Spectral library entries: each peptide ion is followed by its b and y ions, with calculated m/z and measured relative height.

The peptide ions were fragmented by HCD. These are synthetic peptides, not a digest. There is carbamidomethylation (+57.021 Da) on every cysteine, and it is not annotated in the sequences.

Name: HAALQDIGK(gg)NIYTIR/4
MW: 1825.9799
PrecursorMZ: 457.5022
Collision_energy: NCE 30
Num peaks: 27
175.119 23 y1
209.103 30 b2
261.145 11 b5^2
276.661 4 y4^2
280.140 36 b3
288.203 14 y2
318.659 7 b6^2
389.251 100 y3
393.224 55 b4
511.293 9 y7^2
521.283 19 b5
524.780 4 b9^2
539.804 19 y8^2
540.302 11 y13^3
552.314 96 y4
581.802 10 b10^2
596.346 9 y9^2
636.310 69 b6
638.344 8 b11^2
653.859 2 y10^2
665.398 18 y5
749.394 15 b7
779.441 40 y6
806.416 8 b8
1021.579 2 y7
1048.553 1 b9
1078.600 7 y8

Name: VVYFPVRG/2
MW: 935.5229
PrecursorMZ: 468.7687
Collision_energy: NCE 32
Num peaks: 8
199.144 21 b2
214.634 3 y4^2
232.140 1 y2
362.207 3 b3
428.262 47 y4
575.330 31 y5
738.393 100 y6
837.462 9 y7

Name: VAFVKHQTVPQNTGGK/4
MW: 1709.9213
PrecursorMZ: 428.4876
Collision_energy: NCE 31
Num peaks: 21
131.081 4 y3^2
147.113 57 y1
171.113 59 b2
181.605 5 y4^2
204.134 37 y2
261.156 100 y3
318.181 25 b3
351.182 19 y7^2
362.203 76 y4
405.735 9 b7^2
417.250 10 b4
456.259 32 b8^2
476.246 74 y5
505.793 50 b9^2
554.319 7 b10^2
618.348 13 b11^2
697.381 6 y13^2
701.358 29 y7
810.462 6 b7
911.510 14 b8
1010.578 23 b9

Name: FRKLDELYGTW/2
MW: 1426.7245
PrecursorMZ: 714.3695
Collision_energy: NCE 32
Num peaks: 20
205.097 100 y1
304.177 9 b2
306.145 60 y2
330.695 3 b5^2
363.166 7 y3
395.216 3 b6^2
432.272 5 b3
451.758 14 b7^2
526.230 8 y4
533.290 13 b8^2
545.356 8 b4
561.801 9 b9^2
612.325 23 b10^2
660.383 51 b5
789.425 50 b6
902.509 63 b7
1065.573 64 b8
1122.594 49 b9
1124.562 2 y9
1223.642 18 b10

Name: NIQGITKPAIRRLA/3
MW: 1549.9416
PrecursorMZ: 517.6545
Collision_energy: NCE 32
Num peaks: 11
228.134 9 b2
356.193 3 b3
398.761 2 y7^2
413.214 2 b4
462.809 2 y8^2
513.333 13 y9^2
569.875 6 y10^2
598.385 65 y11^2
662.415 100 y12^2
718.957 2 y13^2
796.515 1 y7

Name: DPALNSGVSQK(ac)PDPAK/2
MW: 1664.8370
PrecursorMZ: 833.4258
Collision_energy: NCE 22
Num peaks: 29
147.113 8 y1
213.087 9 b2
284.124 74 b3
315.203 42 y3
397.208 71 b4
430.230 3 y4
511.251 44 b5
527.282 80 y5
598.283 35 b6
635.325 5 y12^2
655.305 10 b7
691.867 26 y13^2
697.388 32 y6
727.386 11 y14^2
754.373 44 b8
775.912 19 y15^2
841.405 11 b9
912.479 85 y8
969.464 12 b10
1011.547 14 y9
1068.568 47 y10
1139.569 44 b11
1155.600 52 y11
1236.622 2 b12
1269.643 100 y12
1351.649 18 b13
1382.727 13 y13
1453.765 5 y14
1519.739 6 b15

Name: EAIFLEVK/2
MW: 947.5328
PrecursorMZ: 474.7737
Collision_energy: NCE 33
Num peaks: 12
147.113 23 y1
201.087 19 b2
246.181 48 y2
314.171 3 b3
318.192 3 y5^2
374.734 1 y6^2
375.224 26 y3
488.308 57 y4
574.324 1 b5
635.376 100 y5
748.460 23 y6
819.497 4 y7

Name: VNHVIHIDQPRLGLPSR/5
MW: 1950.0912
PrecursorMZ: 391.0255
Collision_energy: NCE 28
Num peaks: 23
175.119 25 y1
180.106 49 y3^2
214.119 6 b2
262.151 60 y2
350.698 12 b6^2
351.178 11 b3
359.204 100 y3
407.240 3 b7^2
437.242 9 b11^3
448.277 5 y8^2
450.246 7 b4
464.754 7 b8^2
474.937 4 b12^3
493.944 86 b13^3
501.291 1 y13^3
512.307 5 y9^2
528.783 3 b9^2
531.639 7 b14^3
563.330 5 b5
569.820 3 y10^2
626.362 2 y11^2
700.389 6 b6
740.413 11 b13^2

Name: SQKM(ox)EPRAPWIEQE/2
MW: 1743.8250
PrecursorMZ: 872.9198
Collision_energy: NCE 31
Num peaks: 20
148.060 9 y1
216.098 11 b2
276.119 9 y2
344.193 3 b3
405.162 4 y3
614.301 5 b10^2
620.271 7 b5
670.843 7 b11^2
735.364 6 b12^2
765.375 4 y12^2
799.393 7 b13^2
801.378 3 y6
873.425 100 b7
944.462 5 b8
1125.569 15 y9
1227.594 5 b10
1254.611 5 y10
1340.678 6 b11
1401.647 4 y11
1469.721 5 b12

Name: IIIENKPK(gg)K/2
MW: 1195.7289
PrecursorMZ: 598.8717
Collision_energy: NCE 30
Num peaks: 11
147.113 12 y1
227.175 59 b2
340.259 12 b3
485.788 81 y7^2
486.303 58 y3
542.330 26 y8^2
614.398 8 y4
711.440 8 b6
728.441 24 y5
857.484 42 y6
970.568 100 y7

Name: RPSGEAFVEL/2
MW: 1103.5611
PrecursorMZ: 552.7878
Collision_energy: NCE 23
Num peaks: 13
132.102 16 y1
254.161 1 b2
261.145 24 y2
360.213 7 y3
373.185 16 b7^2
422.719 29 b8^2
487.241 39 b9^2
507.281 1 y4
527.257 2 b5
598.294 12 b6
745.363 62 b7
844.431 100 b8
973.474 39 b9